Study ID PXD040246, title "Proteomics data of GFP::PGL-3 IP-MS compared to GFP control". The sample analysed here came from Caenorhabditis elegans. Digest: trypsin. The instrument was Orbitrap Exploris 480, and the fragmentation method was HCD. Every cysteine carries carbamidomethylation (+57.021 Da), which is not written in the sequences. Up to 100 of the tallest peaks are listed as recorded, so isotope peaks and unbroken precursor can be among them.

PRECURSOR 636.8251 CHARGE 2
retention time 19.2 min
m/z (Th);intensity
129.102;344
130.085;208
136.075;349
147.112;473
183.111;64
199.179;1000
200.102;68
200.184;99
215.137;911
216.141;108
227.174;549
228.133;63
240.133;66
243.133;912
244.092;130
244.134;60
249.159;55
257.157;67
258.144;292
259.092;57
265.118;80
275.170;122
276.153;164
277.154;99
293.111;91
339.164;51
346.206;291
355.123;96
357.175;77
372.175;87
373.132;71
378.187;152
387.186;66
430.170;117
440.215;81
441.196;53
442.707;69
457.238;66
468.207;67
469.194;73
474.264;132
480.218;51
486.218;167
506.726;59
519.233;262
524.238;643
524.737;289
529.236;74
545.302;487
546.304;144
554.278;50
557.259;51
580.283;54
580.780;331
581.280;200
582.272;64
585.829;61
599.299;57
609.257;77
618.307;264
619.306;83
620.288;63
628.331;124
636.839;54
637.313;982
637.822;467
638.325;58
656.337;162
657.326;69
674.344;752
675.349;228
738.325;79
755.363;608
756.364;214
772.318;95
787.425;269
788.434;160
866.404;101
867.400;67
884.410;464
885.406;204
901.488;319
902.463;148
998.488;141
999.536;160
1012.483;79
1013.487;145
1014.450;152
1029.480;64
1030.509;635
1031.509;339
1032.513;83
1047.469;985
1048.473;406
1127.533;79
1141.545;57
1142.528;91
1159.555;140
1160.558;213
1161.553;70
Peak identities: 147.112 = y1 +K | 275.170 = y2 +Q | 346.206 = y3 +A | 474.264 = y4 +Q | 545.302 = y5 +A | 674.344 = y6 +E | 787.425 = y7 +L | 1030.509 = y9 +EN | 1159.555 = y10 +E | 580.283 = y10²⁺ | 243.133 = b2 +LE | 372.175 = b3 +E | 486.218 = b4 +N | 599.299 = b5 +L | 129.102 = y1-H2O | 130.085 = y1-NH3 | 258.144 = y2-NH3 | 457.238 = y4-NH3 | 656.337 = y6-H2O | 1013.487 = y9-NH3 | 1141.545 = y10-H2O | 1142.528 = y10-NH3 | 468.207 = b4-H2O | 469.194 = b4-NH3 | 582.272 = b5-NH3 | 215.137 = a2 | 200.102 = AQ internal | 228.133 = NL internal | 244.092 = EN internal | 259.092 = EE internal | 339.164 = ENL-H2O internal | 355.123 = EEN-H2O internal | 357.175 = ENL internal | 373.132 = EEN internal | 216.141 = a2 iso1 | 244.134 = b2 iso1 | 546.304 = y5 iso1 | 675.349 = y6 iso1 | 788.434 = y7 iso1 | 1031.509 = y9 iso1 | 1032.513 = y9 iso2
Ranked matches:
1. LEENLEAQAQK, probability 0.99
Backbone bonds with an ion: 10 of 10 | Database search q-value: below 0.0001 | Source protein: DNA polymerase alpha subunit B (div-1, Q21625) | Location: 69-79 | Organism: Caenorhabditis elegans | Measured neutral mass: 1271.636 Da | Residues whose order the peaks leave open: none